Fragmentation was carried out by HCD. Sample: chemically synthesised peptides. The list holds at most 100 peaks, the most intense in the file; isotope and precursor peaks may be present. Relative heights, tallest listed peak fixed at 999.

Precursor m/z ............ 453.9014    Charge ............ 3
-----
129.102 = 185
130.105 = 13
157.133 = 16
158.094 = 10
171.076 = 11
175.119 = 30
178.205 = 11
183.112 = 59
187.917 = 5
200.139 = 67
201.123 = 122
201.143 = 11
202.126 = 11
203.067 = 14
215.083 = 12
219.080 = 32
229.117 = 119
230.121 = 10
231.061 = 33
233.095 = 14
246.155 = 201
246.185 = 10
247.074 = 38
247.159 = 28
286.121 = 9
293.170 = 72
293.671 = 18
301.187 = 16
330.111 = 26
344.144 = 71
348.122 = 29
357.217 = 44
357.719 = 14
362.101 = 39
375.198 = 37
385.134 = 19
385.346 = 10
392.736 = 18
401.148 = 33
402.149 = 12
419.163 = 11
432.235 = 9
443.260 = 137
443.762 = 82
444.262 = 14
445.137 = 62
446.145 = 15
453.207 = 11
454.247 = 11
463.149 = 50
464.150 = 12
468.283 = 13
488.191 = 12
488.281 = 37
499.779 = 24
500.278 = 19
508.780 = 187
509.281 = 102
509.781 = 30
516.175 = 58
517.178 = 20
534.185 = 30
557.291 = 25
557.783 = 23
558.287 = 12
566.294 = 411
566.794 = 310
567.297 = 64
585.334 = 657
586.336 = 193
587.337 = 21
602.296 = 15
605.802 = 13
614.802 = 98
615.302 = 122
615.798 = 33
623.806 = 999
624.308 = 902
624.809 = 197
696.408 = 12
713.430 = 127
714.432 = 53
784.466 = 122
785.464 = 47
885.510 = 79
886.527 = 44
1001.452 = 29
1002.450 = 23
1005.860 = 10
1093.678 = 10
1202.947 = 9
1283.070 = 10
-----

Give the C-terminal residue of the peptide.
That is arginine (R).

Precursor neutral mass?
Subtract 1.00728 from the m/z and multiply the result by 3: 1358.682 Da.

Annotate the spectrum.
{"175.119": "y1 +R", "246.155": "y2 +A", "375.198": "y3 +E", "488.281": "y4 +I", "585.334": "y5 +P", "293.170": "y5^2", "713.430": "y6 +K", "357.217": "y6^2", "784.466": "y7 +A", "392.736": "y7^2", "885.510": "y8 +T", "443.260": "y8^2", "508.780": "y9^2 +M", "566.294": "y10^2 +D", "623.806": "y11^2 +D", "229.117": "b2 +ID", "344.144": "b3 +D", "158.094": "y1-NH3", "696.408": "y6-NH3", "499.779": "y9-H2O^2", "557.291": "y10-H2O^2", "614.802": "y11-H2O^2", "201.123": "a2", "200.139": "int AK", "203.067": "int DD-CO", "215.083": "int MT-H2O", "219.080": "int DM-CO", "231.061": "int DD", "233.095": "int MT", "247.074": "int DM", "301.187": "int TAK", "330.111": "int DMT-H2O", "348.122": "int DMT", "362.101": "int DDM", "463.149": "int DDMT", "468.283": "int KPIE", "201.143": "int AK isotope", "202.126": "a2 isotope", "230.121": "b2 isotope", "247.159": "y2 isotope", "293.671": "y5^2 isotope", "357.719": "y6^2 isotope", "443.762": "y8^2 isotope", "444.262": "y8^2 2nd isotope", "464.150": "int DDMT isotope", "500.278": "y9-H2O^2 isotope", "509.281": "y9^2 isotope", "509.781": "y9^2 2nd isotope", "566.794": "y10^2 isotope", "567.297": "y10^2 2nd isotope", "586.336": "y5 isotope", "587.337": "y5 2nd isotope", "615.302": "y11-H2O^2 isotope", "615.798": "y11-H2O^2 2nd isotope", "624.308": "y11^2 isotope", "624.809": "y11^2 2nd isotope", "714.432": "y6 isotope", "785.464": "y7 isotope"}

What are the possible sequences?
  IDDMTAKPIEAR, probability 99%